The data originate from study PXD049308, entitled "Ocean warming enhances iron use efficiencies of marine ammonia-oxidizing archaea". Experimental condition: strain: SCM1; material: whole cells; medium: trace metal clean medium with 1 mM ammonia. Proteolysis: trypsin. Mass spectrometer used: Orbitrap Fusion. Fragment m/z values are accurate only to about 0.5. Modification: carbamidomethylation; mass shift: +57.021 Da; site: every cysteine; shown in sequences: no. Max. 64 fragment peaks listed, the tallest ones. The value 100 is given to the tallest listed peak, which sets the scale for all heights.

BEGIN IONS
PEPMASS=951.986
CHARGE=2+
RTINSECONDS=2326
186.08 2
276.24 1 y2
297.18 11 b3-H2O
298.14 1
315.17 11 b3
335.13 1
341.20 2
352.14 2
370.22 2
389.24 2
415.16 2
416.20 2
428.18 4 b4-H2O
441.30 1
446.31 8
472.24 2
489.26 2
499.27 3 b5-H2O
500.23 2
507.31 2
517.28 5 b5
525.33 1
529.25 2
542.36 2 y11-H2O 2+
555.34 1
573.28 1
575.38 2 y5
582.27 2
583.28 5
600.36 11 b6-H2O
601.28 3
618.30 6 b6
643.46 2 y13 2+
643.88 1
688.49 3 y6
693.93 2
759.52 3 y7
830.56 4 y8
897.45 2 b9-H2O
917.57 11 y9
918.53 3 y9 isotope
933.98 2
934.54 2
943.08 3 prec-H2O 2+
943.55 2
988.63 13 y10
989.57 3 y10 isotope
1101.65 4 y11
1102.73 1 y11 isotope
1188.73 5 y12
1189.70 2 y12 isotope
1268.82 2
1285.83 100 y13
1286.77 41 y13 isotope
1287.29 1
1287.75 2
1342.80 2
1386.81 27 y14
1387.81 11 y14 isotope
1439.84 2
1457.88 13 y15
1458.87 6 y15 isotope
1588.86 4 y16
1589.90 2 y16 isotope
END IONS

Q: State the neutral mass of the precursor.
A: In daltons, 1901.957, from (m/z − 1.00728) × 2.

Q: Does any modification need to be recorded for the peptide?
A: No, none.

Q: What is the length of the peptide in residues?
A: The peptide is 19 residues long.

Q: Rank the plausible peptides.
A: EGQMATPSLASAALEGITR (99%)

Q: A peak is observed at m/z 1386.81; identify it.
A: The peak at m/z 1386.81 is assigned to y14, which represents the last 14 residues (TPSLASAALEGITR), charge 1+.

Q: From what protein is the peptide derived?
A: Branched-chain-amino-acid aminotransferase (ilvE, A9A316), residues 202 to 220.

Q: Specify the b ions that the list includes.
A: b3, b5 and b6.